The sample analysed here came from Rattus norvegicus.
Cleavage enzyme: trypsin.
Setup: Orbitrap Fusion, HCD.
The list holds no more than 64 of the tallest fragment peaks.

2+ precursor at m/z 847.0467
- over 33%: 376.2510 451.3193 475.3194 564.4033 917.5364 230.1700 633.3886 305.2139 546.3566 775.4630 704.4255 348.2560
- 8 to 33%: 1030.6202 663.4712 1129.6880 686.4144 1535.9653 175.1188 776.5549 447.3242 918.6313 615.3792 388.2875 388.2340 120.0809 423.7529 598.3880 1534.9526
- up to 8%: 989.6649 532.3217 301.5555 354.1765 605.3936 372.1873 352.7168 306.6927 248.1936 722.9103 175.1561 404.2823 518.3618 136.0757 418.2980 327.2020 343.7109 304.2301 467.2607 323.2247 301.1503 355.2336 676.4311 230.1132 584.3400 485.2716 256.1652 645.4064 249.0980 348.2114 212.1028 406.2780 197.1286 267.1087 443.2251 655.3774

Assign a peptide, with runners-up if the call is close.
[TMTpro]-AVASAAAALVLK[TMTpro] (almost certain, 99%)

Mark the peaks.
mz,ion
451.3193,y1
564.4033,y2
663.4712,y3
776.5549,y4
918.6313,y6
989.6649,y7
376.2510,b1
475.3194,b2
546.3566,b3
633.3886,b4
704.4255,b5
775.4630,b6
917.5364,b8
1030.6202,b9
1129.6880,b10
615.3792,b4-H2O
686.4144,b5-H2O
348.2560,a1
447.3242,a2
518.3618,a3
605.3936,a4
676.4311,a5
212.1028,ASA-H2O internal
230.1132,ASA internal
256.1652,AAL internal
301.1503,ASAA internal
327.2020,AAAL internal
355.2336,AALV internal
305.2139,whole tag

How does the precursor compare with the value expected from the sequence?
The calculated m/z equals 847.0470; accordingly, the error equals -0.4 ppm.

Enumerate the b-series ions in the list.
b1, b2, b3, b4, b5, b6, b8, b9 and b10.